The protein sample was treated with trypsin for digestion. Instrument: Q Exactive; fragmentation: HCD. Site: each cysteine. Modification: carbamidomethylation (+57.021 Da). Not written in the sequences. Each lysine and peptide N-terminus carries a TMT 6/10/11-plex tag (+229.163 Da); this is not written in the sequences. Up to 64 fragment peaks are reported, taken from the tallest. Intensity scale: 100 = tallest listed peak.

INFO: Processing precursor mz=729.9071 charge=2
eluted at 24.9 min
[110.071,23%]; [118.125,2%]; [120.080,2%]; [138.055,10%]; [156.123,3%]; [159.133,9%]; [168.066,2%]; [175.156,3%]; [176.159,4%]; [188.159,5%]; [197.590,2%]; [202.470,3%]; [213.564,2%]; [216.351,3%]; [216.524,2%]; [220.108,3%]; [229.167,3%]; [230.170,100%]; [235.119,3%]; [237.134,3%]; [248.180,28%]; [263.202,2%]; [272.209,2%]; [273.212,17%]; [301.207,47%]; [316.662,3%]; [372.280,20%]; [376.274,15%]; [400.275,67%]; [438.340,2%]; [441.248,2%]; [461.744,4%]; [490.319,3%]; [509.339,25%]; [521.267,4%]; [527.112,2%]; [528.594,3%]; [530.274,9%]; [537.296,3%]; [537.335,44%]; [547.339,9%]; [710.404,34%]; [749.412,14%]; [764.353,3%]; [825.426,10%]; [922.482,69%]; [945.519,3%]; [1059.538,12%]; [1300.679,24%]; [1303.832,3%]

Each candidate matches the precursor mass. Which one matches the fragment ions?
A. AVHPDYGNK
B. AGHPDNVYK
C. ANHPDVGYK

(A)

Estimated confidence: 0.99
Fragment matches:
* 230.170 = whole tag
* 922.482 = y6
* 400.275 = b2
* 301.207 = b1
* 537.335 = b3
* 710.404 = y4
* 509.339 = a3
* 110.071 = imm H
* 372.280 = a2
* 273.212 = a1
* 376.274 = y1
* 749.412 = b5
* 1059.538 = y7
* 825.426 = y5
* 547.339 = y3
* 530.274 = y7++
* 521.267 = y7-H2O++
* 461.744 = y6++
* 237.134 = int(VH)
* 490.319 = y2
* 235.119 = int(HP)